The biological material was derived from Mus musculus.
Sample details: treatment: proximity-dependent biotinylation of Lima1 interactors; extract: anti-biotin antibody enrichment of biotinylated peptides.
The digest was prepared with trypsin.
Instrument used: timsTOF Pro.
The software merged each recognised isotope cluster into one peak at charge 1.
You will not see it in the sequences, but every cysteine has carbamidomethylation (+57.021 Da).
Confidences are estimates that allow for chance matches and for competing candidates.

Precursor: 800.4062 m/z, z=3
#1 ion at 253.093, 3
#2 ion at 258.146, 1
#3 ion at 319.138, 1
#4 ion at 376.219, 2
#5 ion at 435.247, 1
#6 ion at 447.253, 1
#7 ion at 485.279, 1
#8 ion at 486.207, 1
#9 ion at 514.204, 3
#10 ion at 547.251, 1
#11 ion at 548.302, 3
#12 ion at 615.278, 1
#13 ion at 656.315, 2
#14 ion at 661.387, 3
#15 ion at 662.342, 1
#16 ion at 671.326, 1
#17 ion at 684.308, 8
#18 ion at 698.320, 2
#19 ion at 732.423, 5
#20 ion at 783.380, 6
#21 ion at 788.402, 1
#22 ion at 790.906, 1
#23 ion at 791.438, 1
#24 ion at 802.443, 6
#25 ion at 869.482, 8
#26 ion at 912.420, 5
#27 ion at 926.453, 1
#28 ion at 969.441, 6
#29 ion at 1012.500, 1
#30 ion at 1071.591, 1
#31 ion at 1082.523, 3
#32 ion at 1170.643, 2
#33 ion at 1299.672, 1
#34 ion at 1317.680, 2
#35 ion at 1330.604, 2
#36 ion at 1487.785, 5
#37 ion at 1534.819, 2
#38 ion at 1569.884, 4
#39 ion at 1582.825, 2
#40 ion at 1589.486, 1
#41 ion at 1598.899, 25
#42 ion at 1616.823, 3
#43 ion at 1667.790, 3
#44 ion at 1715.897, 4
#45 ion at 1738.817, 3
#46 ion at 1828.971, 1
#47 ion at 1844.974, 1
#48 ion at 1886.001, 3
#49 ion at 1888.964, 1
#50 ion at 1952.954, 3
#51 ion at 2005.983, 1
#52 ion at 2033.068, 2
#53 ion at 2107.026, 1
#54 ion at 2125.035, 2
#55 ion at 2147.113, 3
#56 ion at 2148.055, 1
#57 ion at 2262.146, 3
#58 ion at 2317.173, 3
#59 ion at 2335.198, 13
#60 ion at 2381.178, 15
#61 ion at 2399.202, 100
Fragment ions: 376.219 [y3], 447.253 [y4], 548.302 [y5], 661.387 [y6], 732.423 [y7], 869.482 [y8], 435.247 [y8++], 1170.643 [y11], 1317.680 [y12], 1487.785 [y14], 1616.823 [y15], 1715.897 [y16], 1828.971 [y17], 1886.001 [y18], 2033.068 [y19], 2147.113 [y20], 2262.146 [y21], 253.093 [b2], 514.204 [b4], 684.308 [b6], 783.380 [b7], 912.420 [b8], 969.441 [b9], 1082.523 [b10], 615.278 [b11++], 1330.604 [b12], 1667.790 [b15], 1738.817 [b16], 926.453 [b17++], 1952.954 [b18], 1012.500 [b19++], 2125.035 [b20], 258.146 [y2-NH3], 1299.672 [y12-H2O], 1888.964 [b18-CH4SO], 2005.983 [b19-H2O], 2107.026 [b20-H2O], 486.207 [a4], 656.315 [a6], 2399.202 [prec], 319.138 [internal NFG]
Assignment: HDNFGIVEGLM[+15.9949]TTVHAITATQK (0.99)
Modifications: oxidation on M11; Calculated mass: 2398.1951 Da; Cleavages seen: 19 of 21; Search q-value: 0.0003